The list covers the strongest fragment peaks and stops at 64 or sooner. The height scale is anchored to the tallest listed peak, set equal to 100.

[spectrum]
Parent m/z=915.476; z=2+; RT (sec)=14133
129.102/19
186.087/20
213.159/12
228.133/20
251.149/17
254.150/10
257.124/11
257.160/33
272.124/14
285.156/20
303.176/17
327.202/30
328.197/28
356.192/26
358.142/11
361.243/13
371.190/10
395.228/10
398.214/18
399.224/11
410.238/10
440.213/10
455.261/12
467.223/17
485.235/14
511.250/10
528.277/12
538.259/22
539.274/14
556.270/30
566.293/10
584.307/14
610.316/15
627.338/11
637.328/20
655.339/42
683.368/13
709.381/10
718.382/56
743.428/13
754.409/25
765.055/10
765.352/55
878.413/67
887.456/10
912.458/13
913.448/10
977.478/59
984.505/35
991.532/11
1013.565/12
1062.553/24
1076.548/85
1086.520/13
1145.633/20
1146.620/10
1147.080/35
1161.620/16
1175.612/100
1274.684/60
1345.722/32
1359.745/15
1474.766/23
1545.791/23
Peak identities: 361.243 = y3 +TIK, 718.382 = y6 +PME, 878.413 = y7 +C(+57.02), 977.478 = y8 +V, 1076.548 = y9 +V, 1175.612 = y10 +V, 1274.684 = y11 +V, 1345.722 = y12 +A, 1474.766 = y13 +E, 1545.791 = y14 +A, 186.087 = b3 +GAG, 285.156 = b4 +V, 356.192 = b5 +A, 485.235 = b6 +E, 556.270 = b7 +A, 655.339 = b8 +V, 754.409 = b9 +V, 129.102 = y1-H2O, 467.223 = b6-H2O, 538.259 = b7-H2O, 637.328 = b8-H2O, 257.160 = a4, 328.197 = a5, 528.277 = a7, 228.133 = int AGV, 272.124 = int AEA, 358.142 = int PME, 371.190 = int VAEA, 399.224 = int EAVV
Proposed peptide: GAGVAEAVVVVC(+57.02)PMETIK (firm, 99%)
Mods: carbamidomethylation on C12 | Molecular formula: C79H136N20O25S2 | Calculated monoisotopic mass: 1828.9427 Da | Intensity explained: 62% | Cleavages seen: 11 of 17 | Order not fixed by the main ion series: G1-G3, P13-E15, T16-K18

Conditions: Taxon: Homo sapiens. Sample details: strain: K562; treatment: none (nuclear proteome); extract: nuclear extract, FASP digest; method: label-free, SAX fractionation; fraction: SAX pH 11. The fragmentation method was HCD.